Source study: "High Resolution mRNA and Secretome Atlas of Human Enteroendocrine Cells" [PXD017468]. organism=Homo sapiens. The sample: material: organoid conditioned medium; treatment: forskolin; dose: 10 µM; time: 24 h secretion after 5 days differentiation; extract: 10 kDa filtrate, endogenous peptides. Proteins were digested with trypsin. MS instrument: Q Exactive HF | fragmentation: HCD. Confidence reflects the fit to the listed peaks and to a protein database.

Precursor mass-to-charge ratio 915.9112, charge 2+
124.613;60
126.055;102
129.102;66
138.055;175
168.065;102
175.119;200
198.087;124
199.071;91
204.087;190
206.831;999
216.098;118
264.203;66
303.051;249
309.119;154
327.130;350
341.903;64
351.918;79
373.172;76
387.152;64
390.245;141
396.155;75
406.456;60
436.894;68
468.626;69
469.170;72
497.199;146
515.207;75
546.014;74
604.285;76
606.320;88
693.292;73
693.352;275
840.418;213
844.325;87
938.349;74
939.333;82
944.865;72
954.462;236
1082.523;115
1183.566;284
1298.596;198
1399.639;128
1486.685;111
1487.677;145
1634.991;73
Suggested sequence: ESQSTDTQNFSSESKR
Probability: 99%
Molecular formula: C72H115N23O33
Calculated monoisotopic mass: 1829.8028 Da
Precursor mass error: +2.8 ppm
Cleavages seen: 11 of 15
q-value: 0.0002
Protein match: Insulin-like growth factor-binding protein 3 (IGFBP3, P17936)
Position in protein: 191-206
Measured neutral mass: 1829.808 Da
Peptide ends: one end was not made by the enzyme
Order not shown by the fragments: E1-Q3, S12-E13, S14-K15
Fragment annotation:
- 175.119: y1
- 199.071: b2-18
- 327.130: b3-18
- 390.245: y3
- 515.207: b5-18
- 606.320: y5
- 693.352: y6
- 840.418: y7
- 954.462: y8
- 1082.523: y9
- 1183.566: y10
- 1298.596: y11
- 1399.639: y12
- 1486.685: y13
- 1487.677: y13 M+1